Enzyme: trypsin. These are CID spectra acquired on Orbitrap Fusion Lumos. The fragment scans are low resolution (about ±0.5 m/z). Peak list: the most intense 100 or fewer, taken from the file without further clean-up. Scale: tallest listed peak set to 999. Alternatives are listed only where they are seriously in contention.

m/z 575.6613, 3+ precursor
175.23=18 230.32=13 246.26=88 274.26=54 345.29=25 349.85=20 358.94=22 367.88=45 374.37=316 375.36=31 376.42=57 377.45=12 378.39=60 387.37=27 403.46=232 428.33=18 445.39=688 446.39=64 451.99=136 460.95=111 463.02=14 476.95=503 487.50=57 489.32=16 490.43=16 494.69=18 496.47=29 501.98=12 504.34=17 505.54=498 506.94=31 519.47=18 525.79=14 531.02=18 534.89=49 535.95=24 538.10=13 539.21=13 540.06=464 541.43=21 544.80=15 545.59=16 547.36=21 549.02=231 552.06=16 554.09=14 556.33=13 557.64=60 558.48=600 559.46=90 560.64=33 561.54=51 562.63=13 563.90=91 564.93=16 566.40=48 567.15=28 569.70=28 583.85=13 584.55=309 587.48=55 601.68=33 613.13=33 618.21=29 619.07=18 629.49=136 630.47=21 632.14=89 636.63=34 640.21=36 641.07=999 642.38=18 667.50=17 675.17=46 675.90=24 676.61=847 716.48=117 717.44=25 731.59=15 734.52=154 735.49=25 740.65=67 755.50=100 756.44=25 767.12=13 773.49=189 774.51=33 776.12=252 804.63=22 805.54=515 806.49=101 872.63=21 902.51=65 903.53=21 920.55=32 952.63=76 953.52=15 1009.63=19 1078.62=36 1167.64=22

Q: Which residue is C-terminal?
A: R, that is, arginine.

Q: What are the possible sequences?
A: (+229.16)-MILFAFGSALAQAR, probability 99%

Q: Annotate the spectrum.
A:
mz,ion
641.07,b10^2+
676.61,b11^2+
445.39,y4
558.48,y5
805.54,b5
476.95,b6^2+
505.54,b7^2+
540.06,b8-18^2+
374.37,y3
584.55,b9^2+
776.12,b13^2+
403.46,b5^2+
549.02,b8^2+
773.49,y8
734.52,b4
451.99,y9-18^2+
629.49,y6
716.48,y7
460.95,y9^2+
806.49,b5 isotope
755.50,y8-18
632.14,b10-18^2+
246.26,y2
952.63,b6
740.65,b12^2+
587.48,b3
774.51,y8 isotope
920.55,y9
375.36,y3 isotope
387.37,y8^2+
756.44,y8-18 isotope
717.44,y7 isotope
735.49,b4 isotope
1167.64,b9
358.94,y7^2+
541.43,y5-17
630.47,y6 isotope
1009.63,b7
953.52,b6 isotope

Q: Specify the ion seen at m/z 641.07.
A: m/z 641.07 corresponds to b10^2+, i.e. the first 10 residues (MILFAFGSAL), charge 2+.